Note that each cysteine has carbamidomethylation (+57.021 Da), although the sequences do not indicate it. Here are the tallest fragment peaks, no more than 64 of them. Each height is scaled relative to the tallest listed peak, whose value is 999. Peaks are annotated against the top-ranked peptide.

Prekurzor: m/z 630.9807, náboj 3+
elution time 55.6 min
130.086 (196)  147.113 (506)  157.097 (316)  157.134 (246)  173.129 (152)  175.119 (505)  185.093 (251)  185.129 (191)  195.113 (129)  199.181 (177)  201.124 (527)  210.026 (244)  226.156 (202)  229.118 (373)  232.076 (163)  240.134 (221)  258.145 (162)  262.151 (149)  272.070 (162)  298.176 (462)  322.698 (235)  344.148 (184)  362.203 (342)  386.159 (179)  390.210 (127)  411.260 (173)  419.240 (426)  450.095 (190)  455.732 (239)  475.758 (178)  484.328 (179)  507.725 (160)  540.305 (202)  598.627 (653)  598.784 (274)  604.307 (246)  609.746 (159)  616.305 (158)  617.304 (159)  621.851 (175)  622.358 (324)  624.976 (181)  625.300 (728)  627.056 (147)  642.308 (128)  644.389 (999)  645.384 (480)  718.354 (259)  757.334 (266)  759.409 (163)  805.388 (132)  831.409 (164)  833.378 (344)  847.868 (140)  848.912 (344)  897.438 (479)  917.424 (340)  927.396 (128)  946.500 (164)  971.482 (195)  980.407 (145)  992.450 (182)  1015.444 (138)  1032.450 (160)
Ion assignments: {"175.119": "y1", "419.240": "y3", "644.389": "y5", "322.698": "y5^2+", "946.500": "y8", "718.354": "y13^2+", "805.388": "y15^2+", "848.912": "y16^2+", "897.438": "y17^2+", "598.627": "y17^3+", "195.113": "b2", "642.308": "b7", "757.334": "b8", "1032.450": "b11", "616.305": "y11-18^2+", "927.396": "b10-18", "624.976": "precursor-18^3+"}
What it could be:
  PPSSSSVDTSSSQPKPFR (prob. 99%)
Modified residues: none
Formula: C80H127N23O30
Error: +4.4 ppm
Bonds covered: 11 of 17
Neutral mass: 1889.920 Da
Residues the ladder does not order: S6-V7, T9-S10, S12-Q13, P14-K15, P16-F17
Probable co-eluting peptide: SPLIESTANM[+15.9949]DNNQSQK (3+), giving y1 147.113, b2 185.093, b3 298.176, y3 362.203, b4 411.260, b5 540.305, y5 604.307, y7 833.378, y8 980.407

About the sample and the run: This one is from Homo sapiens. Sample details: material: glioblastoma cell line cells. Tandem mass spectra were obtained by HCD.